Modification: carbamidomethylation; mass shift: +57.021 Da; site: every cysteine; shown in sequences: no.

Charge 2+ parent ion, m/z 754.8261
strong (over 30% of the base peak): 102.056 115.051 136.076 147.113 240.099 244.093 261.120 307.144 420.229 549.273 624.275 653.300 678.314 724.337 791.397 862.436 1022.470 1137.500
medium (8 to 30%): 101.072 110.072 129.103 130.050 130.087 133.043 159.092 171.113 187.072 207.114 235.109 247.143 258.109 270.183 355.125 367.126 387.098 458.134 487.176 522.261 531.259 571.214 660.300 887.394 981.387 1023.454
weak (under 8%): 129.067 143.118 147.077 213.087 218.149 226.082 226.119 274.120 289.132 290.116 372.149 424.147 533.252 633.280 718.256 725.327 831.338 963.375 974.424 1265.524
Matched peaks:
ion	m/z
y1	147.11
y2	307.14
y3	420.23
y4	549.27
y5	678.31
y6	791.40
y7	862.44
y8	1022.47
y9	1137.50
y10++	633.28
b2	115.05
b3	244.09
b4	372.15
b5	487.18
b7	718.26
b8	831.34
y1-H2O	129.10
y1-NH3	130.09
y2-H2O	289.13
y2-NH3	290.12
y4-H2O	531.26
y5-H2O	660.30
y10-H2O++	624.28
b3-H2O	226.08
b4-NH3	355.13
GE internal	187.07
EQ-H2O internal	240.10
EQ internal	258.11
LC internal	274.12
immonium Q	101.07
immonium E	102.06
immonium C(cam)	133.04
Candidate: GGEQDCALEELCK - 99%
Molecular formula: C59H97N17O25S2
Calculated mass: 1507.6283 Da
Mass error: +6.2 ppm
Share of listed intensity explained: 70%
Source protein: Zinc finger matrin-type protein 3 (ZMAT3, Q9HA38)
Protein's organism: Homo sapiens
Observed mass: 1507.638 Da
Stretches of unproven order: none

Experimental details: Taxonomy: Homo sapiens. The sample: material: colorectal tissue, microdissected cells (FFPE); clinical group: adenoma. Proteins were subjected to digestion with trypsin. The data were collected using HCD fragmentation.